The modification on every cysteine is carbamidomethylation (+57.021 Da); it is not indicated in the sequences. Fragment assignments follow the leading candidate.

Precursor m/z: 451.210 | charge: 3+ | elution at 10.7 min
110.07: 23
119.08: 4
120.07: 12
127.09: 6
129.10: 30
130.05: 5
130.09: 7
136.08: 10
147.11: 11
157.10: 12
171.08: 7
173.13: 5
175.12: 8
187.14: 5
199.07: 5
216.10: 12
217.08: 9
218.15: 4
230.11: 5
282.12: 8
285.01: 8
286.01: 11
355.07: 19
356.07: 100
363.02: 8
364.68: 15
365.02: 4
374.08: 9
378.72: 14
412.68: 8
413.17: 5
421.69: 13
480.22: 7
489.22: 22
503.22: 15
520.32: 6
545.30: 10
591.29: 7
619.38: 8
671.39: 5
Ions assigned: {"120.07": "y(1)", "216.10": "b(2)", "421.69": "b(8)^2+", "503.22": "b(9)^2+", "217.08": "y(2)-NH3", "199.07": "b(2)-NH3", "412.68": "b(8)-H2O^2+", "413.17": "b(8)-NH3^2+", "110.07": "H immonium", "136.08": "Y immonium"}
Candidate peptides:
  TNHHGHTGYINT 70%
Precursor neutral mass: 1350.608 Da

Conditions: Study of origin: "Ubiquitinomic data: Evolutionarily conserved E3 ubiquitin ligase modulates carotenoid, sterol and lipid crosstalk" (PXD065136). Origin (species): Phaffia rhodozyma. The study asks how the E3 ubiquitin ligase PTR1 regulates carotenoid, sterol and lipid metabolism in the astaxanthin-producing yeast Xanthophyllomyces dendrorhous. Ubiquitinated peptides from wild-type strain CBS 6938 cells were compared with those from a PTR1-disrupted mutant. Conditions of this sample: strain: CBS 6938; material: cells; time: 12 h culture; extract: K-ε-GG ubiquitin remnant peptide enrichment. Peptides were produced with trypsin as the protease. Instrument used: Q Exactive HF-X. Fragmentation used: HCD.